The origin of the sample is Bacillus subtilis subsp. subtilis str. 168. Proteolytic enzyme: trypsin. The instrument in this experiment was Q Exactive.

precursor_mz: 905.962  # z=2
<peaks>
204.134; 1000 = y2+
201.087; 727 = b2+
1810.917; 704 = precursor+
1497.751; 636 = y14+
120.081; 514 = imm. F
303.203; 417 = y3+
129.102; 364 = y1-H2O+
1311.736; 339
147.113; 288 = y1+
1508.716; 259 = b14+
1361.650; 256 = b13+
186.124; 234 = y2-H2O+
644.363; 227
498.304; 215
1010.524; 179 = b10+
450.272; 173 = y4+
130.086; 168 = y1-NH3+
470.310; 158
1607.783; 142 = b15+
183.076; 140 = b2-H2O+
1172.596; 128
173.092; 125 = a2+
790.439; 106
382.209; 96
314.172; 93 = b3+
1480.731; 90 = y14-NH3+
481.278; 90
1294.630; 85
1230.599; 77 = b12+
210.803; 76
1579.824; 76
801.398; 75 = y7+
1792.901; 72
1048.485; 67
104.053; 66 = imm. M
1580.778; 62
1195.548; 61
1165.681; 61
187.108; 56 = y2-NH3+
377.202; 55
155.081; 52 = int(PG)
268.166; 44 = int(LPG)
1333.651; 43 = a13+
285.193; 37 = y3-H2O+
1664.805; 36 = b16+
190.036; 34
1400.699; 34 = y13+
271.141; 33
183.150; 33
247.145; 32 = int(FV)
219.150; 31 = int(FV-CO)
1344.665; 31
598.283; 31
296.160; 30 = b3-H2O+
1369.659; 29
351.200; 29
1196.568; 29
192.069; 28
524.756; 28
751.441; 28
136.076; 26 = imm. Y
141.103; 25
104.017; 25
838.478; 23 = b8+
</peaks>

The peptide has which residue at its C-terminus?
K (lysine).

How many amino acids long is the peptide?
17 residues long.

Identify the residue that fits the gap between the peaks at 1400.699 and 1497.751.
The distance between the peaks is 97.052, which fits the residue mass of proline (P), 97.053.

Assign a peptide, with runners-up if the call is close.
EALPGTIRGDYGMFVGK
Est. probability: 99%

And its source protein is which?
Nucleoside diphosphate kinase (ndk, P31103), residues 96 to 112.

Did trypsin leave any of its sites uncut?
Missed sites: 1, after R8.

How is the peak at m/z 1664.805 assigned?
m/z 1664.805 is labelled b16+, which refers to the first 16 residues (EALPGTIRGDYGMFVG), charge 1+.

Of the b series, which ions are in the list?
b2, b3, b8, b10, b12, b13, b14, b15 and b16.